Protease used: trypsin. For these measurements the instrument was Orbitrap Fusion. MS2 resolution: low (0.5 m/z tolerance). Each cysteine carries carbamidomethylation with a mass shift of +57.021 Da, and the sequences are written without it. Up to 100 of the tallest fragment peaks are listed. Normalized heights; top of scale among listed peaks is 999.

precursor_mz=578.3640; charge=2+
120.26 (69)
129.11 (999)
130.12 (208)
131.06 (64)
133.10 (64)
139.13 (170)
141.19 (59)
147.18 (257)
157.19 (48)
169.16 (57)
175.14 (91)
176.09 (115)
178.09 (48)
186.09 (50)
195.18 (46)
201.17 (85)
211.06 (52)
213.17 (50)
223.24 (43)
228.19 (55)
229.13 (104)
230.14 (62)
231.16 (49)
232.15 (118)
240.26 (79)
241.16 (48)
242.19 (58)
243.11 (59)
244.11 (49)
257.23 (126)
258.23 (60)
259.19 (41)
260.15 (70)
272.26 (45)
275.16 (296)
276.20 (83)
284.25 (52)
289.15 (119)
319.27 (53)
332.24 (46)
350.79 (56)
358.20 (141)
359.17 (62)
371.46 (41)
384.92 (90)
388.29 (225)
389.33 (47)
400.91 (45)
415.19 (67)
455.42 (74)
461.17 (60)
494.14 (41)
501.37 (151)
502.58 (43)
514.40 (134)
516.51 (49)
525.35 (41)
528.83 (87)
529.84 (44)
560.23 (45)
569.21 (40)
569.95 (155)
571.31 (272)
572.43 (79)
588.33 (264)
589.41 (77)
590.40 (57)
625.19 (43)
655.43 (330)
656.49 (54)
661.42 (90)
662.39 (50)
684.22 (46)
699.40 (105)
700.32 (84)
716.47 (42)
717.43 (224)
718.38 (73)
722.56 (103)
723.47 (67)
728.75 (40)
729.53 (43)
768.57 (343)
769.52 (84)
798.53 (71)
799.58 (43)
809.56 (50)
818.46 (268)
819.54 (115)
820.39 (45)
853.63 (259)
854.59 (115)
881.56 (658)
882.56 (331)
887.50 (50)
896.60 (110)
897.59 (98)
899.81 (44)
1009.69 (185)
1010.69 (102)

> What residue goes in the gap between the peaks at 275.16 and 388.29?
The match is leucine or isoleucine (L/I): gap 113.13, residue mass 113.08.

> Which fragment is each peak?
  129.11 y(1)-H2O
  881.56 b(8)
  768.57 b(7)
  882.56 b(8) M+1
  275.16 y(2)
  853.63 a(8)
  147.18 y(1)
  388.29 y(3)
  1009.69 b(9)
  514.40 y(9)^2+
  257.23 y(2)-H2O
  1010.69 b(9) M+1
  384.92 b(7)^2+
  769.52 b(7) M+1
  228.19 b(2)
  389.33 y(3) M+1

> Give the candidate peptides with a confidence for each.
KVELAARLQK
Confidence in the match: 0.85
Other candidates: RQGALELIKK (0.05)

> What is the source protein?
Protein Shroom1 (SHROOM1, Q2M3G4), residues 651 to 660.

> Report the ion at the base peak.
The m/z 129.11 peak is y(1)-H2O, meaning the last residue (K), charge 1+ after loss of water.